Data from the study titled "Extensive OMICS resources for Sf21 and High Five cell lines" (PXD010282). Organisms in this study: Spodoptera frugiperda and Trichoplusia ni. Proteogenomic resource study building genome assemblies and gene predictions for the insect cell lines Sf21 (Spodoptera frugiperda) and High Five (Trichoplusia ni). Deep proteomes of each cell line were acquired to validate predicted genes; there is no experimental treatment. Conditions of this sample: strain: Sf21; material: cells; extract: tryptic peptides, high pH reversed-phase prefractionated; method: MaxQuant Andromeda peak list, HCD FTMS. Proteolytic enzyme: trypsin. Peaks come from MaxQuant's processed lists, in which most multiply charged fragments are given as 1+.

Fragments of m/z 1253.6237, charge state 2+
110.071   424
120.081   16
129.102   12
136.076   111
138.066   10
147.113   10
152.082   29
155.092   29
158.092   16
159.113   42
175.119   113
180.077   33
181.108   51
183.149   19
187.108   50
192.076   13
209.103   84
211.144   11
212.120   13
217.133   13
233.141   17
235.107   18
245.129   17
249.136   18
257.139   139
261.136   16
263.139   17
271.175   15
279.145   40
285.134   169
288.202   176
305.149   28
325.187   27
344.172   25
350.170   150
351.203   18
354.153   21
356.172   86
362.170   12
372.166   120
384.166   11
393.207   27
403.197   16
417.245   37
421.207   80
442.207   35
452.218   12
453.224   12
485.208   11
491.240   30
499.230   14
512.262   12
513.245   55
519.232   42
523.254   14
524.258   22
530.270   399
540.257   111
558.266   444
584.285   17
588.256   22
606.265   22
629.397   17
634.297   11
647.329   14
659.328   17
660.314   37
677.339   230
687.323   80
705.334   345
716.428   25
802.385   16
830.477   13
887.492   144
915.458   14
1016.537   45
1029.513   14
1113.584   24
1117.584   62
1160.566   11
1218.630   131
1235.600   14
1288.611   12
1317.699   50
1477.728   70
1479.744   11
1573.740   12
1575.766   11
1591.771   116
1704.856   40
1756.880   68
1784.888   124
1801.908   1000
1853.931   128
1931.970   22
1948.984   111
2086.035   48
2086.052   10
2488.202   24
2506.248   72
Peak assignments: 175.12 y1 +R, 288.20 y2 +I, 417.25 y3 +E, 629.40 y5 +VI, 716.43 y6 +S, 830.48 y7 +N, 887.49 y8 +G, 1016.54 y9 +E, 1117.58 y10 +T, 1218.63 y11 +T, 1317.70 y12 +V, 1477.73 y13 +C[Carbamidomethyl], 1591.77 y14 +N, 1704.86 y15 +I, 1801.91 y16 +P, 1948.98 y17 +F, 2086.04 y18 +H, 1160.57 y20(2+) +YA, 187.11 b2 +SV, 350.17 b3 +Y, 421.21 b4 +A, 558.27 b5 +H, 705.33 b6 +F, 802.39 b7 +P, 1029.51 b9 +IN, 1288.61 b11 +C[Carbamidomethyl]V, 158.09 y1-NH3, 271.18 y2-NH3, 1784.89 y16-NH3, 403.20 b4-H2O, 540.26 b5-H2O, 687.32 b6-H2O, 159.11 a2, 530.27 a5, 677.34 a6, 2506.25 prec, 181.11 internal-AH-CO, 183.15 internal-PI-CO, 209.10 internal-AH, 211.14 internal-PI, 217.13 internal-FP-CO, 235.11 internal-YA, 245.13 internal-FP, 257.14 internal-HF-CO, 263.14 internal-VY, 285.13 internal-HF, 325.19 internal-PIN, 356.17 internal-AHF, 372.17 internal-YAH, 453.22 internal-AHFP, 519.23 internal-YAHF, 584.29 internal-PINC[Carbamidomethyl]V, 110.07 immonium H, 120.08 immonium F, 136.08 immonium Y
Peptide call: SVYAHFPINC[Carbamidomethyl]VTTEGNSVIEIR
Certainty: 99%
Mods: carbamidomethylation on C10; Elemental formula: C110H172N30O35S; Precursor error: +0.3 ppm; Intensity explained: 85%; Bonds covered: 19 of 21; Source protein: Large ribosomal subunit protein uL6 (RpL9, Q963B7); Protein positions: 92-113; Organism: Spodoptera frugiperda; Precursor neutral mass: 2505.233 Da; Residues the ladder does not order: S1-V2, V18-I19